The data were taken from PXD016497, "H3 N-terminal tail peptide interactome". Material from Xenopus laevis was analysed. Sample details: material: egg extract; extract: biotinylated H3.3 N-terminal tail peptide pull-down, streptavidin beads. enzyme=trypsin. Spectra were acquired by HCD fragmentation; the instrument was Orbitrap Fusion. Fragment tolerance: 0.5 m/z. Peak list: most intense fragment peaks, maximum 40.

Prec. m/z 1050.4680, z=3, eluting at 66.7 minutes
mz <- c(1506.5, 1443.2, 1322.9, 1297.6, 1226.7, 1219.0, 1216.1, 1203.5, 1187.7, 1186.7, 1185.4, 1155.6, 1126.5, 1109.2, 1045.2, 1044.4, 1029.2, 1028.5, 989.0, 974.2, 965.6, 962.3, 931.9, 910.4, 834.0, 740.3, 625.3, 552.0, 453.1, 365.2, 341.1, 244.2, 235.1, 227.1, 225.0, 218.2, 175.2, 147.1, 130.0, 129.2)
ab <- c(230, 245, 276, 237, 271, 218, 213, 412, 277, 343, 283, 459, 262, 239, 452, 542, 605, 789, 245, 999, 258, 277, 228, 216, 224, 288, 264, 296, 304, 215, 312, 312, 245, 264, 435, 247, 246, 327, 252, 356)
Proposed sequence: HSVEVTNCFSVPHNESEDEVAVDMEFAK
Posterior probability: 0.90
Lower-ranked matches: none in contention
Modified residues: none
Share of listed intensity explained: 41%
Bond coverage: 10 of 27
Neutral mass: 3148.382 Da
Fragment matches: 147.1 y1, 218.2 y2, 365.2 y3, 625.3 y5, 740.3 y6, 910.4 y8, 974.2 y17^2+, 1506.5 y27^2+, 225.0 b2, 453.1 b4, 227.1 b4^2+, 1203.5 b11, 129.2 y1-18, 1185.4 b11-18, 1044.4 p-18^3+